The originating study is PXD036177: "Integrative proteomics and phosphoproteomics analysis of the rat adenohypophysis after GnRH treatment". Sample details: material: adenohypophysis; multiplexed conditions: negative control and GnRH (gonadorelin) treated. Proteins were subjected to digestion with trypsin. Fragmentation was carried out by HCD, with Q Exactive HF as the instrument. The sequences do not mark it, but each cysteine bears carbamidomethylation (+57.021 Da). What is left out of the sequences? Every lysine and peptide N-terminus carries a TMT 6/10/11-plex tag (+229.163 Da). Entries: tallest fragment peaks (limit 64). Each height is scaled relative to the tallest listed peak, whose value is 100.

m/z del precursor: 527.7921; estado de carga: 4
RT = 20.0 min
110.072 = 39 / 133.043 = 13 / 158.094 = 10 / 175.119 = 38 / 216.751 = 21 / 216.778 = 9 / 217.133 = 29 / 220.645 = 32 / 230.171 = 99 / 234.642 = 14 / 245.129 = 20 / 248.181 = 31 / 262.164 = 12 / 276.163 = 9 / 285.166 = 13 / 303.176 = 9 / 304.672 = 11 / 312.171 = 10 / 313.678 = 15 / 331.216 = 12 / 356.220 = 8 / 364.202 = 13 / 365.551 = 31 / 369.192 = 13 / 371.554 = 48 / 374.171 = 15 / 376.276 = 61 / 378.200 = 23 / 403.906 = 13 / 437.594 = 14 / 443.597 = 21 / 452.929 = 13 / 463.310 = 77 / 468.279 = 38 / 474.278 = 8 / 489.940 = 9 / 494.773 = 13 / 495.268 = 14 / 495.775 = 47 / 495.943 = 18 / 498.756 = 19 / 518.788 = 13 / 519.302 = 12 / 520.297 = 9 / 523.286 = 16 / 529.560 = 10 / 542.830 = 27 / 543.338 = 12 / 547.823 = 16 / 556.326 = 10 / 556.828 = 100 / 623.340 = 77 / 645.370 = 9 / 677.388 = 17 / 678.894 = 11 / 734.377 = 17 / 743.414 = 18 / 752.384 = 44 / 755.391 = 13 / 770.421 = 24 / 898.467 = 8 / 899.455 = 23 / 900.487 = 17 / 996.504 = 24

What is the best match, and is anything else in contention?
1. THTGEKPFECSK [confident, 99%]

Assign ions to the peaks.
376.276: y1, 463.310: y2, 623.340: y3, 312.171: y3^2, 752.384: y4, 899.455: y5, 996.504: y6, 498.756: y6^2, 677.388: y7^2, 770.421: y9^2, 331.216: b1, 468.279: b2, 234.642: b2^2, 285.166: b3^2, 313.678: b4^2, 755.391: b5, 378.200: b5^2, 556.828: b6^2, 371.554: b6^3, 403.906: b7^3, 678.894: b8^2, 452.929: b8^3, 743.414: b9^2, 495.943: b9^3, 734.377: y4-H2O, 276.163: b3-H2O^2, 304.672: b4-H2O^2, 369.192: b5-H2O^2, 547.823: b6-H2O^2, 523.286: p-H2O^4, 217.133: int PF-CO, 245.129: int PF, 374.171: int PFE, 110.072: imm(H), 133.043: imm(C(cam)), 230.171: intact tag

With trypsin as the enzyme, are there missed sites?
Zero.

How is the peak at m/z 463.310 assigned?
The signal at m/z 463.310 is annotated y2: the last 2 residues (SK), charge 1+.

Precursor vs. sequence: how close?
The calculated m/z is 527.7908, so the error is +2.5 ppm.

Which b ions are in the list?
b1, b2, b3, b4, b5, b6, b7, b8 and b9.